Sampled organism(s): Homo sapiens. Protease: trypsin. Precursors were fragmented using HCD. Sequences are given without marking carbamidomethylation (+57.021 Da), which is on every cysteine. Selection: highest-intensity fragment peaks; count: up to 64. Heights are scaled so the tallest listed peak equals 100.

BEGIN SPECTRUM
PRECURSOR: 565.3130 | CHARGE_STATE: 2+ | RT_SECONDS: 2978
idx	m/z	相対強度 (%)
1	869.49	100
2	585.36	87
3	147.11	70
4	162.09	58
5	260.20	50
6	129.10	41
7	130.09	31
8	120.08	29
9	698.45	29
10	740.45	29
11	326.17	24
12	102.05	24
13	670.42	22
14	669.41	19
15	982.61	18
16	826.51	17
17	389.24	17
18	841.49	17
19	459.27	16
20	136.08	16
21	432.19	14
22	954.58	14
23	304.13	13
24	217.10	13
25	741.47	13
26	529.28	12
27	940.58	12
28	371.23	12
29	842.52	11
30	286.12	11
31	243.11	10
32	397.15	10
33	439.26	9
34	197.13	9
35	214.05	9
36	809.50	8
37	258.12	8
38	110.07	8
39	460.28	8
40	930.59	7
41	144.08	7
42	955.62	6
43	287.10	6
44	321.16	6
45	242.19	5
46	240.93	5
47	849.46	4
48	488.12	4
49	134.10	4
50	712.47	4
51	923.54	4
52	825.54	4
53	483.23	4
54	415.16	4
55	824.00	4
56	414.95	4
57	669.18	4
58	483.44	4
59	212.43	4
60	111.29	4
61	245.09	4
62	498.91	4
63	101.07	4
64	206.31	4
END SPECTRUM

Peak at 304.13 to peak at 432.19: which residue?
Gap 128.06: glutamine (Q), residue mass 128.06.

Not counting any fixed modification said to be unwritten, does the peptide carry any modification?
Yes. Modification entry: acetylation on the N-terminus.

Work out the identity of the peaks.
- 147.11: y1 +K
- 260.20: y2 +L
- 389.24: y3 +E
- 585.36: y5 +PV
- 698.45: y6 +L
- 826.51: y7 +Q
- 304.13: b2 +(ac)-FN
- 432.19: b3 +Q
- 129.10: y1-H2O
- 130.09: y1-NH3
- 242.19: y2-H2O
- 371.23: y3-H2O
- 286.12: b2-H2O
- 287.10: b2-NH3
- 415.16: b3-NH3
- 162.09: a1
- 197.13: internal PV
- 326.17: internal PVE
- 101.07: imm. Q
- 102.05: imm. E
- 120.08: imm. F

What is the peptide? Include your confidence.
1. (ac)-FNQLPVELK (firm)